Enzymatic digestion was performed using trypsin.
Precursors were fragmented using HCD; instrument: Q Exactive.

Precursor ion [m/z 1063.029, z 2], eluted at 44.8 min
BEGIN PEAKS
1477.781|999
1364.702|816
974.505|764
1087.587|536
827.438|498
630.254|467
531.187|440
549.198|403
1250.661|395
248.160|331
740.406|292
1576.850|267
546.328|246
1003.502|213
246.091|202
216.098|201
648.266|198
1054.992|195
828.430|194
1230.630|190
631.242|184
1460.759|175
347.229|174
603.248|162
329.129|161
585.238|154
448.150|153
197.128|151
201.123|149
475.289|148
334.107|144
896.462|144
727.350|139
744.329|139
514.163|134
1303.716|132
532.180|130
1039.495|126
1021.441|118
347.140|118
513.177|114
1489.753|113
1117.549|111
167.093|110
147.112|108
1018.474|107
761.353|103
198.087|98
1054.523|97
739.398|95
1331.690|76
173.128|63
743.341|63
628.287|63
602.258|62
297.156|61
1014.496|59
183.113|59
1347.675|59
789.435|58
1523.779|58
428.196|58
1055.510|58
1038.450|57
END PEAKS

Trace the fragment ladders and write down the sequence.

Precursor m/z 1063.029, charge 2+, neutral mass 2124.043 Da.

y ladder, starting at 19.018 for water plus a proton, read from the C-terminus:
y1 147.112: +128.094 = K
y2 248.160: +101.048 = T
y3 347.229: +99.069 = V
y4 475.289: +128.060 = Q
y5 546.328: +71.039 = A
y6 740.406: +194.078 = H(+57.02)
y7 827.438: +87.032 = S
y8 974.505: +147.067 = F
y9 1087.587: +113.082 = L/I
y10 1250.661: +163.074 = Y
y11 1364.702: +114.041 = N
y12 1477.781: +113.079 = L/I
y13 1576.850: +99.069 = V
Remaining mass between the last y ion and MH+: 548.20 = residues left unassigned

From the N-terminus, the b series, with one proton (1.007) as its origin:
b? 334.107: +333.100 = a mass that would fit M(+15.99) + W
b? 448.150: +114.043 = N
b? 549.198: +101.048 = T
b? 648.266: +99.068 = V
b? 761.353: +113.087 = L/I
b? 1038.450: +277.097 = a mass that would fit N + Y

Putting the steps together: {333.100}NTVLNYLFSH[Carbamidomethyl]AQVTK. This is not a full sequence. I and L are not distinguished.

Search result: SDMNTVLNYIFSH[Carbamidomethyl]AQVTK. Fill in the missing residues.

Gap 333.100 -> SDM (333.099)
The peptide's calculated mass is 2124.031 Da.

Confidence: 90%
Assigned peaks:
- y1, 147.112
- y2, 248.160
- y3, 347.229
- y4, 475.289
- y5, 546.328
- y6, 740.406
- y7, 827.438
- y8, 974.505
- y9, 1087.587
- y10, 1250.661
- y11, 1364.702
- y12, 1477.781
- y12++, 739.398
- y13, 1576.850
- b3, 334.107
- b4, 448.150
- b5, 549.198
- b6, 648.266
- b7, 761.353
- b9, 1038.450
- y11-NH3, 1347.675
- y12-NH3, 1460.759
- b5-H2O, 531.187
- b6-H2O, 630.254
- b6-NH3, 631.242
- b7-H2O, 743.341
- b7-NH3, 744.329
- b9-NH3, 1021.441
- precursor-NH3++, 1054.523
- TV-CO internal, 173.128
- TV-H2O internal, 183.113
- NT-H2O internal, 198.087
- TV internal, 201.123
- NT internal, 216.098
- MN internal, 246.091
- MNT-H2O internal, 329.129
- MNT internal, 347.140